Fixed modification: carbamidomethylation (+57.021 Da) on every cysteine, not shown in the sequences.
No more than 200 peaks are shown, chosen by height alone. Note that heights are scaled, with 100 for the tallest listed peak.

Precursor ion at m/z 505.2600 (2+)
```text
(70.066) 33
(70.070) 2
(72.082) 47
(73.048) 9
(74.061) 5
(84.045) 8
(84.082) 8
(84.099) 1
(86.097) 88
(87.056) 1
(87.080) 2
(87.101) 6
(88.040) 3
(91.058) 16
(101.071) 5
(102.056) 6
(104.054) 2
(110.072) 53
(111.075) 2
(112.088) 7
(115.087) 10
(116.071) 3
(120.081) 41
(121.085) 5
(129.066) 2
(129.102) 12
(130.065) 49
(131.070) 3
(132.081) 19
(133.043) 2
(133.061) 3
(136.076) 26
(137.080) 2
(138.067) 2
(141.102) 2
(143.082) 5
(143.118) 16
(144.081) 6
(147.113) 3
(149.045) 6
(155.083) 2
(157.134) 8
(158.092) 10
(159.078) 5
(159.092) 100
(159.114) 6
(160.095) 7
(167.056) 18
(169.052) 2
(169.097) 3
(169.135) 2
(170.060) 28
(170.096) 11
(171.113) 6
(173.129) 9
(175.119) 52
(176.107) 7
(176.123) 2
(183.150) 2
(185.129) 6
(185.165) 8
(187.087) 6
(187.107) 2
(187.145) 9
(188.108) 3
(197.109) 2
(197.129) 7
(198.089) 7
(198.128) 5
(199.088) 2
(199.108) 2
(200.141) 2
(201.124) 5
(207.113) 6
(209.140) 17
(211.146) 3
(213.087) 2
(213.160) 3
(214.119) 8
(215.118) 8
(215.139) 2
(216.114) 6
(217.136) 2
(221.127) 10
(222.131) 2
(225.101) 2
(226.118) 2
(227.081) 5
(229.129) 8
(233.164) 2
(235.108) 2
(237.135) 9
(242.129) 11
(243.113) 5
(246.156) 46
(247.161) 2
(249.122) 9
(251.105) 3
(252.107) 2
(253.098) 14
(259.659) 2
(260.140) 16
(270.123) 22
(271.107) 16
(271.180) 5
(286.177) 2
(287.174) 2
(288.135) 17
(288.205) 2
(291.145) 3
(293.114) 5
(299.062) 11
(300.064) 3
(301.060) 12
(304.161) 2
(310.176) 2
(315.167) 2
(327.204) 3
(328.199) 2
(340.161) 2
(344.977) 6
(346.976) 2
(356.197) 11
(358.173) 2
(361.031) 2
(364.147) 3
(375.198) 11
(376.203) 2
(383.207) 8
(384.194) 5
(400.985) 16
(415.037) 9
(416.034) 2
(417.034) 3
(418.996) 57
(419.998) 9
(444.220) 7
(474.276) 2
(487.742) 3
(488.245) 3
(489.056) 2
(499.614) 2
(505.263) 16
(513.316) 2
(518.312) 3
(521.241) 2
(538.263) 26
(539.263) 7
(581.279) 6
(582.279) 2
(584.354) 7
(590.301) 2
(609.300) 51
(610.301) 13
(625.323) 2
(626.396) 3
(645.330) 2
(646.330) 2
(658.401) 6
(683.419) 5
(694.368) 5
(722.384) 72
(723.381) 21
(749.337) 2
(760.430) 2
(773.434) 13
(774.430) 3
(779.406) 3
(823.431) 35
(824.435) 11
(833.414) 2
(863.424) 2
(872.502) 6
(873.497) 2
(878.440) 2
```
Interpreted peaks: 159.092 = immonium W, 86.097 = immonium L/I, 722.384 = y6+, 175.119 = y1+, 609.300 = y5+, 246.156 = y2+, 823.431 = y7+, 538.263 = y4+, 136.076 = immonium Y, 270.123 = b2-H2O+, 288.135 = b2+, 505.263 = p++, 260.140 = a2+, 610.301 = y5+ isotope, 824.435 = y7+ isotope, 375.198 = y3+, 158.092 = y1-NH3+, 187.145 = TL-CO internal, 157.134 = LA-CO internal, 383.207 = b3-H2O+, 84.045 = immonium E-H2O, 229.129 = y2-NH3+, 160.095 = immonium W isotope, 112.088 = immonium R-NH3, 197.129 = TL-H2O internal, 539.263 = y4+ isotope, 207.113 = AY-CO internal, 102.056 = immonium E, 185.129 = LA internal, 87.101 = immonium L/I isotope, 293.114 = YE internal, 74.061 = immonium T, 235.108 = AY internal, 137.080 = immonium Y isotope, 176.123 = y1+ isotope, 358.173 = y3-NH3+, 215.139 = TL internal, 521.241 = y4-NH3+, 376.203 = y3+ isotope, 247.161 = y2+ isotope, 286.177 = TLA internal
Assignment: WTLAYEAR
Est. probability: 99%
Other possibilities: none found
Elemental formula: C47H68N12O13
Calculated monoisotopic mass: 1008.5029 Da
Share of listed intensity explained: 43%
Source protein: 3-keto-5-aminohexanoate cleavage enzyme (FRAAL3565, Q0RJV2)
Protein positions: 168-175
Observed mass: 1008.505 Da
Order not fixed by the main ion series: none

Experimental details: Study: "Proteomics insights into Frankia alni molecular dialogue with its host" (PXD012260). organism=Frankia alni ACN14a. Conditions of this sample: strain: ACN14a. The protease here was trypsin. Instrument used: Q Exactive.